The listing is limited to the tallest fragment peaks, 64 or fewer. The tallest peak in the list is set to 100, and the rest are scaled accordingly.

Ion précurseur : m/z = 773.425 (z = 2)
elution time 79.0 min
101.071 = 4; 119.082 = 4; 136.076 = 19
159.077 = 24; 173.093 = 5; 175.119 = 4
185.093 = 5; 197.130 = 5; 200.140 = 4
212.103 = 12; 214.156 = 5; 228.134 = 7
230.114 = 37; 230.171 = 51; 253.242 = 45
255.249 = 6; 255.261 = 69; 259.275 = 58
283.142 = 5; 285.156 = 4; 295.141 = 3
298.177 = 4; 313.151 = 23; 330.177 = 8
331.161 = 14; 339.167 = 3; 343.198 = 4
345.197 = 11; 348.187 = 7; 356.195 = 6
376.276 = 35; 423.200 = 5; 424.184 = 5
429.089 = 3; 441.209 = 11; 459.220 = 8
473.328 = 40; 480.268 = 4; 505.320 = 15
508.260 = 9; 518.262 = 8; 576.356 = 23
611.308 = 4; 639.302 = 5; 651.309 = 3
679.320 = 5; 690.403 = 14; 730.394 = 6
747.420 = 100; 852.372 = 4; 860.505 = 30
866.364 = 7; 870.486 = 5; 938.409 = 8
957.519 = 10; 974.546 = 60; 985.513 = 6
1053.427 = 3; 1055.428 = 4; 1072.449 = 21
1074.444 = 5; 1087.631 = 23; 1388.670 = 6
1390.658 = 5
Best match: TGATQINIGNAEK[+229.1629] - 0.99
Elemental formula: C62[13C]4H113N18[15N]O23 | Bond coverage: 11 of 12 | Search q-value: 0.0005 | Protein match: Endophilin-B (MGAL_10B062503, A0A8B6EM84) | Organism: Mytilus galloprovincialis | Neutral mass: 1544.835 Da | Stretches of unproven order: T1-G2
Annotated peaks:
101.07 → immonium Q
159.08 → b2
173.09 → int. AT
200.14 → int. IN-CO
212.10 → b3-H2O
228.13 → int. IN
230.11 → b3
230.17 → whole tag
285.16 → int. NIG
313.15 → b4-H2O
331.16 → b4
343.20 → int. TQI
356.20 → int. QIN
376.28 → y1
441.21 → b5-H2O
459.22 → b5
505.32 → y2
576.36 → y3
690.40 → y4
730.39 → y5-NH3
747.42 → y5
860.51 → y6
957.52 → y7-NH3
974.55 → y7
1087.63 → y8

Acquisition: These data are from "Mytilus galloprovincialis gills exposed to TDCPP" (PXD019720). The specimen is from Mytilus galloprovincialis. Sample conditions: run type: fraction series; material: gills; mixed conditions: control, solvent control (acetone) and TDCPP 10 µg/L at 7 and 28 days; extract: high pH reversed-phase peptide fraction; fraction: fraction 2. The digestion used trypsin. The data come from LTQ Orbitrap Elite.